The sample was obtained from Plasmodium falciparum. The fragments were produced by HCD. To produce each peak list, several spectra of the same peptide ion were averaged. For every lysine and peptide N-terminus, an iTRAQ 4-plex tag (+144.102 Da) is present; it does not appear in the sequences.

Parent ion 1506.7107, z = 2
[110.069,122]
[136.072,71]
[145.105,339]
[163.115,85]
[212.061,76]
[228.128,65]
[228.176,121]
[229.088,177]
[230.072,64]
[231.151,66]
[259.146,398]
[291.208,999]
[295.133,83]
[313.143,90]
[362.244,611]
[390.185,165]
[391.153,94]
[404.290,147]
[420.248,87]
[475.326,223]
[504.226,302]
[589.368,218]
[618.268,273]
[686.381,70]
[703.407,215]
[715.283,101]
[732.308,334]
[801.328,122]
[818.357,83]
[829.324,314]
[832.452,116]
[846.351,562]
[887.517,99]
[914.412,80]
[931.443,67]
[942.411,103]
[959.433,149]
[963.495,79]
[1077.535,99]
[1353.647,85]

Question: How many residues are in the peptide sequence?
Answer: 24 residues.

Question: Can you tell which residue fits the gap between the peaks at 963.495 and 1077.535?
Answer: The gap amounts to 114.040; the matching residue is asparagine (N) at residue mass 114.043.

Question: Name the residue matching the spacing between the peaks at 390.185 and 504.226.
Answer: The spacing comes out at 114.041. That corresponds to asparagine (N), residue mass 114.043.

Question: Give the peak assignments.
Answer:
- 291.21: y1
- 362.24: y2
- 475.33: y3
- 589.37: y4
- 703.41: y5
- 832.45: y6
- 963.50: y7
- 1077.54: y8
- 1353.65: y10
- 259.15: b1
- 390.19: b2
- 504.23: b3
- 618.27: b4
- 732.31: b5
- 846.35: b6
- 959.43: b7
- 686.38: y5-NH3
- 715.28: b5-NH3
- 829.32: b6-NH3
- 942.41: b7-NH3
- 231.15: a1
- 818.36: a6
- 931.44: a7
- 228.13: internal NI
- 229.09: internal NN
- 391.15: internal FEN
- 145.11: tag ion

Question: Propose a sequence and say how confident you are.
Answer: NMNNNNIGNNNTTVFENMENNLAK
Confidence: secure, 99%

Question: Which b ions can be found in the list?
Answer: b1, b2, b3, b4, b5, b6 and b7.

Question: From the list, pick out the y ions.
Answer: y1, y2, y3, y4, y5, y6, y7, y8 and y10.

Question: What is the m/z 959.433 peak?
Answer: It is b7 at m/z 959.433: the first 7 residues (NMNNNNI), charge 1+.